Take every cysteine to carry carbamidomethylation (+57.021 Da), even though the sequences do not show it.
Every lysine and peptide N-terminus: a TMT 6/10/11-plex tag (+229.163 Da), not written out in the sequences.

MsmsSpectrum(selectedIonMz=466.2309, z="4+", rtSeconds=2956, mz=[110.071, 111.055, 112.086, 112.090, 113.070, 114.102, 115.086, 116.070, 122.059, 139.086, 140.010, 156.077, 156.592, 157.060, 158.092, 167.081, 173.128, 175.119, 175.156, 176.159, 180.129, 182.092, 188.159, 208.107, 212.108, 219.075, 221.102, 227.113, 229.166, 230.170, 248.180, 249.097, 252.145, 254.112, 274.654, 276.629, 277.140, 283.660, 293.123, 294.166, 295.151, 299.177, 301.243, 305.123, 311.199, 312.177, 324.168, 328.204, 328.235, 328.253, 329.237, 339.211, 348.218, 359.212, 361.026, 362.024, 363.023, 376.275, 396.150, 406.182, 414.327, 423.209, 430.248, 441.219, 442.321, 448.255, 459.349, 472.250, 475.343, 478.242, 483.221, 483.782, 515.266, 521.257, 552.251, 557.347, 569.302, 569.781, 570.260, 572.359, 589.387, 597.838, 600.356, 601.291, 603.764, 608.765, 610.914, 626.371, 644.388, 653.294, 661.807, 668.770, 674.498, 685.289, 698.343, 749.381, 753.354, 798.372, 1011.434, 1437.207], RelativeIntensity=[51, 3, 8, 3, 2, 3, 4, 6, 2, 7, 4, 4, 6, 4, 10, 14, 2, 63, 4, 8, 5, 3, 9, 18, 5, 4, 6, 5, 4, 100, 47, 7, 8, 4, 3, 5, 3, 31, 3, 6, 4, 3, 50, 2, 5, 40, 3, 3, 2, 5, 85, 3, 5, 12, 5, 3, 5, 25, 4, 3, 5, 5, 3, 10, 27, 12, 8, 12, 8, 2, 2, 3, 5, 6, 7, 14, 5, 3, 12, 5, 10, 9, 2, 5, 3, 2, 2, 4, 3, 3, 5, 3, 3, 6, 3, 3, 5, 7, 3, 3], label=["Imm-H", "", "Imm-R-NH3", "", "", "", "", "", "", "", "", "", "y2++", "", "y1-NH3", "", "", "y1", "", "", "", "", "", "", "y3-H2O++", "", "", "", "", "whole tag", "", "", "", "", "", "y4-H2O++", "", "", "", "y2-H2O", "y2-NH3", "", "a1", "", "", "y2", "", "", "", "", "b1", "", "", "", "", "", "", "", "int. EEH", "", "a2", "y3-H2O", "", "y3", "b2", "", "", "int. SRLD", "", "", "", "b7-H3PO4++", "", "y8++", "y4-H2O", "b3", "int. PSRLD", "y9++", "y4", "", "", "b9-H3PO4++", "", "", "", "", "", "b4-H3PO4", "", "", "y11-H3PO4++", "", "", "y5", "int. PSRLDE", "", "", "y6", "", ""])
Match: VLDS[Phospho]PSRLDEEHR, fairly confident
PTMs: phosphorylation on S4
Bond coverage: 11 of 12
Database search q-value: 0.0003
Protein's organism: Homo sapiens
Residues whose order the peaks leave open: S6-R7

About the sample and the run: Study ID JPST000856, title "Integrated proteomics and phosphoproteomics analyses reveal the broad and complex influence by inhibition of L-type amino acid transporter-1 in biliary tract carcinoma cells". The sample is from Homo sapiens. The sample: strain: KKU-100; material: biliary tract cancer cells; extract: IMAC phosphopeptide enrichment. Cleaved with trypsin. Data acquired on Q Exactive.